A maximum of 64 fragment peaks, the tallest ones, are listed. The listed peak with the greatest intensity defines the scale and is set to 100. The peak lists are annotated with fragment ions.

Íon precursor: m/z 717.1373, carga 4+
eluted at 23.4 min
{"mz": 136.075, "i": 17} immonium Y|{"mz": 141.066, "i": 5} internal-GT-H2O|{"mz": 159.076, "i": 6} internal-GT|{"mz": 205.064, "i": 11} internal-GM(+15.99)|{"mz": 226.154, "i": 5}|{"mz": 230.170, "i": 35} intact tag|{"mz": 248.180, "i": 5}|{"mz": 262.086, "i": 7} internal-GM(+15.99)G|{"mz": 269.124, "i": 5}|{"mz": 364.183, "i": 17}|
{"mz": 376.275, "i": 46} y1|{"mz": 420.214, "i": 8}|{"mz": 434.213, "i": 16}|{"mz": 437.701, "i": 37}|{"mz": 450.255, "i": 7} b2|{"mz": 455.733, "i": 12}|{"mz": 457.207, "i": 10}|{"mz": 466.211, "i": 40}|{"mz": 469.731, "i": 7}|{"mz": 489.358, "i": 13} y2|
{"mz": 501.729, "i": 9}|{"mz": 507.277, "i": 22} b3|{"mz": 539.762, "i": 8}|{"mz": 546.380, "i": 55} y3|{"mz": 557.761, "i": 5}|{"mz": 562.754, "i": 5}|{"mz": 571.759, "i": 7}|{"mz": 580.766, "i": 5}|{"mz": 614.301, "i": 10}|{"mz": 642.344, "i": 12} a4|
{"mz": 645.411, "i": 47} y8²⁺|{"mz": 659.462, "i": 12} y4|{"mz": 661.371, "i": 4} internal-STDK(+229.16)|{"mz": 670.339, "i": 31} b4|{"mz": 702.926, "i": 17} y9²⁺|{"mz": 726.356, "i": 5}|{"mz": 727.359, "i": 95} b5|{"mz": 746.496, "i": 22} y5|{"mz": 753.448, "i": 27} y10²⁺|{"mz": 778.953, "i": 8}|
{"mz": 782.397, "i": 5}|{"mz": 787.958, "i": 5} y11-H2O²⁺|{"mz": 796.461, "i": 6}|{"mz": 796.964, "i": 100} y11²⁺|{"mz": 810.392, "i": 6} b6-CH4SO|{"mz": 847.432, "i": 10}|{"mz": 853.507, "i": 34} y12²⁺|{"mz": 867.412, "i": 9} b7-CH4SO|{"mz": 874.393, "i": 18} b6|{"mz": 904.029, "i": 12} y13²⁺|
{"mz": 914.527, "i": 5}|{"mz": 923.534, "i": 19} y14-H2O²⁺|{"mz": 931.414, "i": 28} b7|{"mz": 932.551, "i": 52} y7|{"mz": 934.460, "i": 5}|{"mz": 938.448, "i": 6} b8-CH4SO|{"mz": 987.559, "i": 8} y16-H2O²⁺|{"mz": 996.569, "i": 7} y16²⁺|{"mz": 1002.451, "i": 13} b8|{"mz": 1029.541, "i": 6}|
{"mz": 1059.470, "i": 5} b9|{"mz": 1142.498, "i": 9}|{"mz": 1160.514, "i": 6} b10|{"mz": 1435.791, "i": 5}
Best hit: (+229.16)-GYGYGM(+15.99)GAGTLSTDK(+229.16)GESLGIK(+229.16)
Confidence: confident
Other candidates: none found
Mass error: +0.1 ppm; Bond coverage: 19 of 21; Source protein: Cysteine and glycine-rich protein 1 (CSRP1, P67966)

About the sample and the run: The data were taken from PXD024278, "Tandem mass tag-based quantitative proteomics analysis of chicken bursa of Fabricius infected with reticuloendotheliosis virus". Source species: Gallus gallus. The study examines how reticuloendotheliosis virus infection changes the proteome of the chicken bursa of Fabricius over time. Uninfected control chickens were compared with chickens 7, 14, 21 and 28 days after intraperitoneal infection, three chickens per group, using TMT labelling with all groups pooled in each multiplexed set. Sample conditions: strain: specific-pathogen-free chicken; material: bursa of Fabricius; fraction: 5. Cleaved with trypsin. Setup: Q Exactive Plus, HCD.